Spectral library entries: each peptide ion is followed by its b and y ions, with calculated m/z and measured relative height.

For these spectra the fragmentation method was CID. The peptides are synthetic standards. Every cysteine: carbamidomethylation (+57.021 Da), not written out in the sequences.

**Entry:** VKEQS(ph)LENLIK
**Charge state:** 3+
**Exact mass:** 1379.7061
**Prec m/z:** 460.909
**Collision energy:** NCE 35
147.113 <47> y1
179.110 <1> b3++
187.144 <5> y3++
228.171 <22> b2
243.140 <8> b4++
244.166 <23> y4++
260.197 <20> y2
308.687 <5> y5++
326.639 <3> b5++
357.213 <8> b3
365.229 <10> y6++
373.281 <14> y3
383.181 <5> b6++
447.702 <17> b7++
448.728 <31> y7++
485.272 <13> b4
487.324 <44> y4
504.724 <9> b8++
512.757 <21> y8++
561.266 <15> b9++
577.279 <39> y9++
616.366 <56> y5
617.808 <21> b10++
641.326 <100> y10++
652.270 <3> b5
729.451 <6> y6
765.354 <2> b6
896.449 <1> y7
1008.440 <1> b8
1024.507 <1> y8
1121.524 <3> b9

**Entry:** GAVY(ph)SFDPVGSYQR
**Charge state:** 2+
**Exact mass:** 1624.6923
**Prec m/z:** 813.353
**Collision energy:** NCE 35
303.178 <5> y2
466.241 <16> y3
471.164 <20> b4
553.273 <14> y4
558.196 <6> b5
610.294 <61> y5
699.790 <20> y11++
705.264 <18> b6
709.363 <4> y6
749.324 <25> y12++
784.843 <4> y13++
806.416 <100> y7
820.291 <10> b7
917.344 <1> b8
921.442 <49> y8
1016.412 <43> b9
1068.511 <21> y9
1073.434 <9> b10
1155.543 <37> y10
1160.466 <9> b11
1323.529 <5> b12
1398.573 <8> y11
1451.588 <7> b13

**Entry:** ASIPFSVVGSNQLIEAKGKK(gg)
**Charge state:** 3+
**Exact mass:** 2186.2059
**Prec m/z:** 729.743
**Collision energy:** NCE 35
621.862 <4> y10++
665.378 <9> y11++
693.889 <20> y12++
702.382 <5> b7
743.423 <27> y13++
792.957 <7> y14++
836.473 <13> y15++
910.007 <5> y16++
958.534 <100> y17++

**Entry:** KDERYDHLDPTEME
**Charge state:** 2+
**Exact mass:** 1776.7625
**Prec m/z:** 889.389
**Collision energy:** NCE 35
279.101 <1> y2
408.144 <1> y3
509.191 <1> y4
529.273 <2> b4
543.724 <2> y9++
586.770 <3> b9++
606.244 <64> y5
685.820 <3> b11++
692.336 <2> b5
703.306 <3> y11++
721.271 <8> y6
750.342 <26> b12++
767.828 <17> y12++
807.363 <35> b6
815.862 <31> b13++
825.341 <18> y13++
834.355 <2> y7
944.422 <5> b7
971.414 <22> y8
1057.506 <17> b8
1086.441 <1> y9
1172.533 <100> b9
1249.504 <1> y10
1405.605 <2> y11
1534.648 <7> y12

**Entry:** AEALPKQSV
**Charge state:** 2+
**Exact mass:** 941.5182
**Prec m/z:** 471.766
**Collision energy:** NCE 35
201.087 <18> b2
205.118 <4> y2
272.124 <31> b3
279.666 <2> y5++
371.727 <2> y7++
385.208 <43> b4
413.227 <7> b8++
461.272 <1> y4
558.325 <100> y5
671.409 <11> y6
738.414 <7> b7
742.446 <28> y7
825.446 <7> b8

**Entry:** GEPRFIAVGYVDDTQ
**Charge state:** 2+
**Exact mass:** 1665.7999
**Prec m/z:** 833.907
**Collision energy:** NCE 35
248.124 <3> y2
363.151 <3> y3
440.225 <3> b4
478.178 <7> y4
545.788 <3> b10++
577.246 <15> y5
587.294 <4> b5
595.322 <3> b11++
652.835 <7> b12++
700.378 <39> b6
710.349 <6> b13++
740.310 <9> y6
740.875 <92> y13++
760.873 <51> b14++
771.415 <34> b7
797.331 <60> y7
805.396 <16> y14++
870.483 <100> b8
896.400 <23> y8
927.505 <13> b9
967.437 <34> y9
1080.521 <4> y10
1090.568 <38> b10
1189.636 <40> b11
1227.589 <2> y11
1304.663 <11> b12
1419.690 <14> b13
1480.743 <1> y13
1520.738 <12> b14

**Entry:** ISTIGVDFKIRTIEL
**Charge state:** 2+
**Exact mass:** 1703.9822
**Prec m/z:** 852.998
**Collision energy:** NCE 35
571.345 <2> b6
615.864 <2> b11++
631.377 <13> y5
645.874 <4> y11++
666.388 <4> b12++
686.372 <4> b7
702.417 <5> y12++
722.930 <11> b13++
744.461 <11> y6
752.940 <11> y13++
787.451 <23> b14++
796.456 <100> y14++
872.556 <7> y7
961.535 <2> b9
1019.625 <17> y8
1074.619 <7> b10
1134.652 <19> y9
1230.720 <3> b11
1233.720 <5> y10
1290.742 <16> y11
1331.768 <1> b12
1403.826 <2> y12
1444.852 <1> b13

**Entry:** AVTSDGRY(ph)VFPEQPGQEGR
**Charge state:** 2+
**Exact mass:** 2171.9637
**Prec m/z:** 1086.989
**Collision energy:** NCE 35
359.193 <1> b4
489.242 <2> y4
546.263 <4> y5
643.316 <37> y6
687.342 <1> b7
765.835 <2> b13++
771.374 <18> y7
814.361 <2> b14++
821.872 <4> y13++
842.872 <1> b15++
850.383 <100> y14++
900.417 <2> y8
907.897 <6> y15++
930.372 <7> b8
951.413 <8> y16++
971.423 <3> b17++
997.470 <93> y9
1001.936 <11> y17++
1029.440 <47> b9
1051.471 <5> y18++
1144.538 <24> y10
1176.509 <64> b10
1243.607 <6> y11
1402.604 <23> b12
1486.636 <3> y12
1530.662 <26> b13
1627.715 <1> b14
1642.737 <1> y13
1812.795 <3> b16
1941.838 <4> b17
1998.859 <2> b18

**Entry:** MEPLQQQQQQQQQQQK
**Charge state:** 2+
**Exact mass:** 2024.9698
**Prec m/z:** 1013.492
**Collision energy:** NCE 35
403.230 <1> y3
531.289 <2> y4
599.286 <2> b5
659.347 <4> y5
727.344 <2> b6
778.382 <3> y12++
787.406 <5> y6
855.403 <2> b7
883.451 <100> y14++
915.464 <5> y7
983.461 <4> b8
1043.523 <5> y8
1111.520 <4> b9
1171.581 <5> y9
1239.579 <3> b10
1299.640 <5> y10
1367.637 <3> b11
1427.699 <4> y11
1495.696 <3> b12
1555.757 <1> y12
1623.754 <2> b13

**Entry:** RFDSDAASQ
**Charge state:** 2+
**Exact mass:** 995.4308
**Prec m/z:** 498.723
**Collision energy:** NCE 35
147.076 <17> y1
234.108 <51> y2
305.146 <8> y3
376.183 <5> y4
382.172 <8> b7++
419.204 <5> b3
425.688 <34> b8++
491.210 <3> y5
506.236 <3> b4
578.242 <7> y6
621.263 <14> b5
692.300 <24> b6
693.269 <7> y7
763.337 <100> b7
850.369 <85> b8

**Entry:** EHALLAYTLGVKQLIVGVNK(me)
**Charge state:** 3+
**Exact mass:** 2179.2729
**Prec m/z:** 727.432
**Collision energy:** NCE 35
267.109 <5> b2
275.171 <1> y2
338.146 <6> b3
374.240 <1> y3
431.261 <7> y4
442.782 <1> y8++
451.230 <3> b4
506.829 <5> y9++
530.330 <9> y5
556.364 <1> y10++
564.314 <4> b5
584.874 <6> y11++
635.351 <3> b6
641.416 <4> y12++
643.414 <8> y6
648.869 <1> b12++
691.940 <5> y13++
712.898 <4> b13++
756.498 <7> y7
769.440 <3> b14++
773.472 <36> y14++
808.990 <87> y15++
825.983 <3> b15++
865.532 <77> y16++
875.517 <2> b16++
884.556 <10> y8
922.074 <47> y17++
953.562 <1> b18++
957.593 <100> y18++
1012.651 <4> y9
1069.568 <1> b10
1168.636 <5> b11

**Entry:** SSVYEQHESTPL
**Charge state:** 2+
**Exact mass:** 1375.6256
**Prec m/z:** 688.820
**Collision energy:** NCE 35
229.155 <37> y2
330.202 <6> y3
437.203 <2> b4
470.722 <6> y8++
524.223 <2> b9++
552.254 <3> y9++
566.246 <4> b5
574.746 <2> b10++
601.788 <6> y10++
623.273 <3> b11++
645.304 <6> y11++
811.394 <3> y7
831.363 <2> b7
940.437 <6> y8
960.406 <4> b8
1047.438 <15> b9
1103.500 <6> y9
1148.485 <100> b10

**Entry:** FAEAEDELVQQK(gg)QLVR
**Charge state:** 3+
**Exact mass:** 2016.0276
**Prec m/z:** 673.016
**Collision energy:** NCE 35
219.113 <15> b2
258.169 <1> y4++
274.187 <5> y2
348.155 <8> b3
379.238 <4> y5++
387.271 <6> y3
419.193 <4> b4
443.267 <4> y6++
507.296 <14> y7++
515.330 <14> y4
548.235 <4> b5
556.830 <13> y8++
613.372 <9> y9++
663.262 <8> b6
677.894 <1> y10++
735.407 <26> y11++
751.860 <2> b12++
757.468 <7> y5
792.305 <3> b7
799.928 <20> y12++
815.889 <1> b13++
835.447 <45> y13++
872.431 <2> b14++
885.526 <5> y6
899.968 <100> y14++
905.389 <7> b8
921.965 <1> b15++
935.487 <16> y15++
1004.457 <8> b9
1013.585 <8> y7
1112.653 <2> y8
1132.516 <2> b10